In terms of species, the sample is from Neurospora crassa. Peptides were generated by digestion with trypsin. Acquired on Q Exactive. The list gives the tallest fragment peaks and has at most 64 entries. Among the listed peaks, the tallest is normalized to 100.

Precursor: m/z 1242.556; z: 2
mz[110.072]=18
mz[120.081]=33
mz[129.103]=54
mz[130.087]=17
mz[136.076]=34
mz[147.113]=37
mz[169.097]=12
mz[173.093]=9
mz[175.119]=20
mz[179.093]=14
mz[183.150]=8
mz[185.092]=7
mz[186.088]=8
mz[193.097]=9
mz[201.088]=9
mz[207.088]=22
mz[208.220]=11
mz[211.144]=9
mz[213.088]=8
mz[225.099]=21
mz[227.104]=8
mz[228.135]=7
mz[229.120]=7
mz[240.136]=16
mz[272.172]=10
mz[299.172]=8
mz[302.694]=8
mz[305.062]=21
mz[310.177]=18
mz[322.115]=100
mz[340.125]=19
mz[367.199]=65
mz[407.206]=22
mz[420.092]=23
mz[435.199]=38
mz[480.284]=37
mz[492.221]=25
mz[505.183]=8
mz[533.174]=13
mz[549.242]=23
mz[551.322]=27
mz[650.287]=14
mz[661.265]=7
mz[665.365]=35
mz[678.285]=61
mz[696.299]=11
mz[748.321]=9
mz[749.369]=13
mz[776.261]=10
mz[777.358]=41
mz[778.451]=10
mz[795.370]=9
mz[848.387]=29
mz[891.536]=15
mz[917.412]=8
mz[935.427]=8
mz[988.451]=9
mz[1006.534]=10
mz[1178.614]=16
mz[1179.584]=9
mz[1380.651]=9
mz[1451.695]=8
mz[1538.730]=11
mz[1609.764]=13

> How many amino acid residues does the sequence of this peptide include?
The peptide is 24 residues long.

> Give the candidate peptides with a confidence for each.
1) S[Phospho]HDLGGEVASASDGDDLLNALGYK (confident)

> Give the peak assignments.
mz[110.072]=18 imm H
mz[120.081]=33 unassigned
mz[129.103]=54 y1-H2O
mz[130.087]=17 y1-NH3
mz[136.076]=34 imm Y
mz[147.113]=37 y1
mz[169.097]=12 unassigned
mz[173.093]=9 unassigned
mz[175.119]=20 unassigned
mz[179.093]=14 unassigned
mz[183.150]=8 unassigned
mz[185.092]=7 unassigned
mz[186.088]=8 internal NA
mz[193.097]=9 unassigned
mz[201.088]=9 unassigned
mz[207.088]=22 b2-H3PO4
mz[208.220]=11 unassigned
mz[211.144]=9 unassigned
mz[213.088]=8 unassigned
mz[225.099]=21 unassigned
mz[227.104]=8 unassigned
mz[228.135]=7 internal LN
mz[229.120]=7 internal DL
mz[240.136]=16 unassigned
mz[272.172]=10 unassigned
mz[299.172]=8 internal LNA
mz[302.694]=8 unassigned
mz[305.062]=21 b2
mz[310.177]=18 y2
mz[322.115]=100 b3-H3PO4
mz[340.125]=19 unassigned
mz[367.199]=65 y3
mz[407.206]=22 unassigned
mz[420.092]=23 b3
mz[435.199]=38 b4-H3PO4
mz[480.284]=37 y4
mz[492.221]=25 b5-H3PO4
mz[505.183]=8 a4
mz[533.174]=13 b4
mz[549.242]=23 b6-H3PO4
mz[551.322]=27 y5
mz[650.287]=14 unassigned
mz[661.265]=7 unassigned
mz[665.365]=35 y6
mz[678.285]=61 b7-H3PO4
mz[696.299]=11 unassigned
mz[748.321]=9 unassigned
mz[749.369]=13 unassigned
mz[776.261]=10 b7
mz[777.358]=41 b8-H3PO4
mz[778.451]=10 y7
mz[795.370]=9 unassigned
mz[848.387]=29 b9-H3PO4
mz[891.536]=15 y8
mz[917.412]=8 unassigned
mz[935.427]=8 b10-H3PO4
mz[988.451]=9 unassigned
mz[1006.534]=10 unassigned
mz[1178.614]=16 y11
mz[1179.584]=9 unassigned
mz[1380.651]=9 y13
mz[1451.695]=8 y14
mz[1538.730]=11 y15
mz[1609.764]=13 y16

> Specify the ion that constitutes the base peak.
The peak at m/z 322.115 comes from b3-H3PO4, that is, the first 3 residues (SHD), charge 1+ after loss of phosphoric acid.

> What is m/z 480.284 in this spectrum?
It is y4 at m/z 480.284: the last 4 residues (LGYK), charge 1+.

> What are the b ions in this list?
b2, b3, b4 and b7.

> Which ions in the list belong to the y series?
y1, y2, y3, y4, y5, y6, y7, y8, y11, y13, y14, y15 and y16.